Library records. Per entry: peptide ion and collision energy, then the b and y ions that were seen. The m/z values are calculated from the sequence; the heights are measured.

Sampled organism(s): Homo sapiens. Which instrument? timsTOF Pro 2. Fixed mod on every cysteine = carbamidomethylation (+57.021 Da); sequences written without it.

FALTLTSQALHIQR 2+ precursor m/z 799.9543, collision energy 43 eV
219.113 100 b2
303.178 81 y2
332.197 78 b3
416.262 18 y3
433.245 68 b4
546.329 50 b5
553.320 99 y4
647.376 61 b6
666.405 57 y5
734.408 14 b7
737.442 51 y6
865.500 29 y7
952.532 74 y8
1046.588 33 b10
1053.580 96 y9
1166.664 71 y10
1267.712 15 y11

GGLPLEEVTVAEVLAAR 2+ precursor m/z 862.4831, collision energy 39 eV
246.156 31 y2
317.193 18 y3
325.187 54 b4
430.277 26 y4
438.271 57 b5
529.346 32 y5
567.314 59 b6
658.388 82 y6
696.356 82 b7
729.425 100 y7
795.425 15 b8
828.494 33 y8
896.472 25 b9
929.541 74 y9
995.541 14 b10
1028.610 50 y10
1066.578 25 b11
1157.652 38 y11
1195.620 8 b12
1286.695 63 y12
1399.779 15 y13
1407.773 28 b14
1478.810 15 b15
1496.832 14 y14

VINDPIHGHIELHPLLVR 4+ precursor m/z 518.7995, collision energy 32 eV
387.271 15 y3
442.230 9 b4
500.355 10 y4
545.343 23 y9(2+)
597.408 100 y5
642.383 20 y11(2+)
710.912 12 y12(2+)
734.467 18 y6
789.425 4 b7
815.981 20 y14(2+)
847.551 16 y7
976.594 19 y8
1089.678 19 y9
1283.758 8 y11

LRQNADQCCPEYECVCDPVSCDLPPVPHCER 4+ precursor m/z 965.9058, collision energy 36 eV
349.656 73 y5(2+)
349.683 80 b6(2+)
493.727 71 b8(2+)
496.243 71 y8(2+)
552.785 63 y9(2+)
573.743 47 b9(2+)
583.331 12 b5
622.269 75 b10(2+)
686.790 100 b11(2+)
698.304 28 y5
698.358 42 b6
826.417 37 b7
831.890 61 y14(2+)
832.843 13 b13(2+)
889.403 80 y15(2+)
969.419 45 y16(2+)
986.447 13 b8
991.478 13 y8
1018.953 27 y17(2+)
1098.968 33 y18(2+)
1104.562 29 y9
1146.478 71 b9
1148.448 40 b18(2+)
1163.490 12 y19(2+)
1245.021 70 y20(2+)
1309.543 57 y21(2+)
1358.069 30 y22(2+)
1372.573 51 b11
1379.027 25 b22(2+)
1435.569 57 b23(2+)

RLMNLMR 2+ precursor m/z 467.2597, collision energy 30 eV
401.233 94 b3
515.276 100 b4
533.286 87 y4
628.360 71 b5
664.327 35 y5
777.411 77 y6

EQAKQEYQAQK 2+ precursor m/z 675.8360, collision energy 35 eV
258.108 68 b2
275.171 84 y2
329.146 65 b3
346.208 49 y3
457.241 84 b4
474.267 100 y4
585.299 42 b5
637.330 65 y5
714.342 72 b6
766.373 12 y6
877.405 56 b7
894.432 51 y7
1005.464 12 b8
1022.527 47 y8
1076.501 12 b9
1093.564 46 y9
1204.559 14 b10

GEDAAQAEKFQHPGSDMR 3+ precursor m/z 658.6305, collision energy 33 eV
302.098 12 b3
306.159 100 y2
331.650 5 y6(2+)
373.135 13 b4
400.179 6 y7(2+)
421.186 14 y3
444.173 19 b5
464.209 25 y8(2+)
508.218 13 y4
537.743 4 y9(2+)
565.240 6 y5
572.231 4 b6
601.790 8 y10(2+)
643.268 14 b7
662.293 86 y6
666.312 7 y11(2+)
701.830 24 y12(2+)
765.860 11 y13(2+)
772.311 11 b8
799.352 17 y7
801.378 15 y14(2+)
834.866 29 b16(2+)
836.897 14 y15(2+)
894.410 8 y16(2+)
900.406 16 b9
927.410 3 y8
1047.474 7 b10
1074.479 7 y9
1175.533 7 b11
1202.573 9 y10
1312.592 23 b12
1331.616 6 y11
1402.653 6 y12

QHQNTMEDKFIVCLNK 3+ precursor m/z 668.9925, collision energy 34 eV
261.156 86 y2
266.125 77 b2
534.270 100 y4
633.332 97 y10(2+)
633.339 38 y5
746.423 69 y6
869.357 38 b7
872.911 97 b14(2+)
893.491 34 y7
1265.656 53 y10

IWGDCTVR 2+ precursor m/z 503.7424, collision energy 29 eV
274.187 32 y2
300.171 27 b2
535.266 29 y4
650.293 19 y5
707.314 100 y6
893.393 22 y7

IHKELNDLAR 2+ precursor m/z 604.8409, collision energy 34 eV
251.150 51 b2
359.240 22 y3
508.288 10 b4
588.310 31 y5
621.372 49 b5
701.394 100 y6
735.415 19 b6
830.437 39 y7
958.532 40 y8
1095.591 25 y9

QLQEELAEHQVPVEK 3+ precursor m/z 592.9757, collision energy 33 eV
242.150 60 b2
276.155 24 y2
418.735 51 y7(2+)
472.277 100 y4
483.256 28 y8(2+)
499.251 43 b4
518.775 29 y9(2+)
539.762 97 b9(2+)
571.345 30 y5
575.317 17 y10(2+)
603.791 47 b10(2+)
628.294 23 b5
639.838 30 y11(2+)
699.404 48 y6
836.462 39 y7
965.505 22 y8
1078.516 7 b9
1278.669 33 y11